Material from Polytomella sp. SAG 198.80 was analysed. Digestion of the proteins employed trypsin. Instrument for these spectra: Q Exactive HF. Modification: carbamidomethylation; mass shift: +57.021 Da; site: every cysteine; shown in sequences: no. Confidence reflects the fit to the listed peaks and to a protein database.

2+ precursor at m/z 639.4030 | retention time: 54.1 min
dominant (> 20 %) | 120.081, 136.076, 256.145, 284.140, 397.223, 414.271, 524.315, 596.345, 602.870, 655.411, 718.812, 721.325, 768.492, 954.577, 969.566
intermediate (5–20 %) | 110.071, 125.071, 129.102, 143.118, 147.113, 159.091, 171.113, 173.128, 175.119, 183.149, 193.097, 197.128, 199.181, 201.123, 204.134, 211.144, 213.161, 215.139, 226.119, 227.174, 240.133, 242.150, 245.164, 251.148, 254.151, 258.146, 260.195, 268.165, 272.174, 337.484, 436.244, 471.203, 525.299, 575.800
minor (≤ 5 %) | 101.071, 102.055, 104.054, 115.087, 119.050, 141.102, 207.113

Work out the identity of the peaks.
147.113 y1 +K; 204.134 y2 +G; 414.271 y4 +PI; 655.411 y6 +IQ; 768.492 y7 +L; 954.577 y8 +W; 227.174 b2 +LL; 129.102 y1-18; 525.299 y5-17; 199.181 a2; 268.165 int PIG; 397.223 int LPW; 101.071 immonium Q; 159.091 immonium W

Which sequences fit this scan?
LLPWLIQPIGK (0.99)

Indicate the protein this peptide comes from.
Dynein axonemal assembly factor 5 HEAT-repeat domain-containing protein (PPAR00522_LOCUS20315, A0A7S0VM69, Polytomella parva), residues 139 to 149.

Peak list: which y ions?
y1, y2, y4, y6, y7 and y8.